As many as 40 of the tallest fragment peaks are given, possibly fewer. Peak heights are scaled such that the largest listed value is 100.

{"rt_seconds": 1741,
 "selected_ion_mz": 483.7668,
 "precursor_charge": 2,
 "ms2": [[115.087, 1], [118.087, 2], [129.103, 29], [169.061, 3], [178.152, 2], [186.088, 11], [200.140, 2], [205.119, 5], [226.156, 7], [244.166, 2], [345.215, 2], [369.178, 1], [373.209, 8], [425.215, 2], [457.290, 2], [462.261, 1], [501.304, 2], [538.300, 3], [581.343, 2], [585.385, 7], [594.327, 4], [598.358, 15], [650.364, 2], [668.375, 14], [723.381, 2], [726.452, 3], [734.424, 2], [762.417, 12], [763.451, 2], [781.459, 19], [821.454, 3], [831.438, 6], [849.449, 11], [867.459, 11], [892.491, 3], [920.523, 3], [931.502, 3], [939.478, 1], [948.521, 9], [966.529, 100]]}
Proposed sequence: [-17.0265]-QEKPKPASV (confident, 99%)
Modifications: cyclisation to pyroglutamate on the N-terminus | Explained intensity: 54% | Backbone bonds with an ion: 6 of 8 | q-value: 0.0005 | Taxon: Homo sapiens | Precursor neutral mass: 965.519 Da
Peaks accounted for: y1 = 118.087, y2 = 205.119, y4 = 373.209, y5 = 501.304, y6 = 598.358, y7 = 726.452, b3 = 369.178, b5 = 594.327, b7 = 762.417, b8 = 849.449, b8-H2O = 831.438, a7 = 734.424, a8 = 821.454, p = 966.529

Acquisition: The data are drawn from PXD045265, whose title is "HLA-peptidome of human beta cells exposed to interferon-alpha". The sample under study is from Homo sapiens. Sample details: strain: ECN90 beta-cell line; material: pancreatic beta cells; treatment: interferon-alpha; fraction: odd HPLC fractions pool. Keep in mind that nobody digested this sample with a protease before measuring it. Spectra were acquired on Q Exactive HF.